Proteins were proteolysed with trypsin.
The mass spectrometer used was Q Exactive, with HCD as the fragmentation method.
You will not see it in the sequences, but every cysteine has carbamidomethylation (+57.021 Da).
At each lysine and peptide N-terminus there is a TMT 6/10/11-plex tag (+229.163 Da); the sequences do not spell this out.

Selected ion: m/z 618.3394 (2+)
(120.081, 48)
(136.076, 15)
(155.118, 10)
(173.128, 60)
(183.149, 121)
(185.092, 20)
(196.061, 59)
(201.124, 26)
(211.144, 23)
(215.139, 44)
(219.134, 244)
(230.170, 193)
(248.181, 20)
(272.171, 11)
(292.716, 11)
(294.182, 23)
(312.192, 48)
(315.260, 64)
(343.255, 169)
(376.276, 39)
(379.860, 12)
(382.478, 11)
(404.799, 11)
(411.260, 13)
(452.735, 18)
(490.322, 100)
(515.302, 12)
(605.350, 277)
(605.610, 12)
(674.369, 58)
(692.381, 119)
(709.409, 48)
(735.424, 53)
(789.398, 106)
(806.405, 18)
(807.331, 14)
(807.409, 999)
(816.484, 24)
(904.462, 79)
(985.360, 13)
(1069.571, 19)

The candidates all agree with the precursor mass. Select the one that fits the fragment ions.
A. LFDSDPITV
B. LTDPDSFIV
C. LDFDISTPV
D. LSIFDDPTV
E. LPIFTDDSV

Candidate A.

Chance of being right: 99%
Peak annotations: 807.409: b5, 605.350: b3, 219.134: y2, 230.170: cleaved tag, 343.255: b1, 183.149: int(PI-CO), 692.381: b4, 789.398: b5-H2O, 490.322: b2, 904.462: b6, 315.260: a1, 674.369: b4-H2O, 120.081: imm F, 312.192: int(PIT), 215.139: int(IT), 201.124: y2-H2O, 211.144: int(PI), 294.182: int(PIT-H2O), 411.260: y4-H2O